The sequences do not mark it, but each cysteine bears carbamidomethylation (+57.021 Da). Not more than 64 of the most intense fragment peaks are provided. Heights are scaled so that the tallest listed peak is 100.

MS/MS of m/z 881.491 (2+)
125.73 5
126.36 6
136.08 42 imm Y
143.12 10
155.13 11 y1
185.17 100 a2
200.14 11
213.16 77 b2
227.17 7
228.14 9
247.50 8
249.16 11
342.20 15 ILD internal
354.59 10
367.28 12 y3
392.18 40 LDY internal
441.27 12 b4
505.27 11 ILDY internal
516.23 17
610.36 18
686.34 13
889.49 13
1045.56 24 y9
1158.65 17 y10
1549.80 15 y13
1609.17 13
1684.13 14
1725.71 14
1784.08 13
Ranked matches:
1) VILDYLYTDEAVVIK(+8.01) | 85%
2) something else | 15%
Modifications: a heavy SILAC label on K15; Chemical formula: C77[13C]6H132N14[15N]2O25; Explained intensity: 66%; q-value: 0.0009; Protein's organism: Homo sapiens; Observed mass: 1760.967 Da

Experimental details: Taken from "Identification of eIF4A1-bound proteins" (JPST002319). The sample derives from Homo sapiens. Sample conditions: strain: HEK293; material: cells; extract: streptavidin pulldown; silac mix: light naive cells vs heavy SBP-tagged eIF4A1-expressing cells. The digesting enzyme was trypsin. Data acquired on Q Exactive.